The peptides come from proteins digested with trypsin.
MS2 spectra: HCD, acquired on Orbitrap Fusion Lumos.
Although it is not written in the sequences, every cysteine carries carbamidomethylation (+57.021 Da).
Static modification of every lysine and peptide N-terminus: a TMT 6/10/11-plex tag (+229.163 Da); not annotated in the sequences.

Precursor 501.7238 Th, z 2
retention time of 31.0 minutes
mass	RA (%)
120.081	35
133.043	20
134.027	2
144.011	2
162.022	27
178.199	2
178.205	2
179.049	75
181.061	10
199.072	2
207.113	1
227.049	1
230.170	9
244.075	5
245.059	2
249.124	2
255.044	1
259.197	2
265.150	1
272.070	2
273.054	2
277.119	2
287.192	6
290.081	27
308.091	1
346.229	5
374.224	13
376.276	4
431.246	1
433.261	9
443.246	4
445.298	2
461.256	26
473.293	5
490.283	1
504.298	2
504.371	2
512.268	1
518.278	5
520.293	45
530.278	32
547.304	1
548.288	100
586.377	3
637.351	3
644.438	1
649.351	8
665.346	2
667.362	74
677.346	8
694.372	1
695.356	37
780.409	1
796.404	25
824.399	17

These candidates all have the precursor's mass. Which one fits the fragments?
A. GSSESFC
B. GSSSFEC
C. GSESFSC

B - GSSSFEC.

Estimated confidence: 99%
Peak labels:
| m/z | ion |
|---|---|
| 179.049 | y1 +C |
| 308.091 | y2 +E |
| 287.192 | b1 +G |
| 374.224 | b2 +S |
| 461.256 | b3 +S |
| 548.288 | b4 +S |
| 695.356 | b5 +F |
| 824.399 | b6 +E |
| 290.081 | y2-H2O |
| 443.246 | b3-H2O |
| 530.278 | b4-H2O |
| 677.346 | b5-H2O |
| 259.197 | a1 |
| 346.229 | a2 |
| 433.261 | a3 |
| 520.293 | a4 |
| 667.362 | a5 |
| 796.404 | a6 |
| 249.124 | int FE-CO |
| 277.119 | int FE |
| 120.081 | imm. F |
| 133.043 | imm. C(cam) |
| 230.170 | tag ion |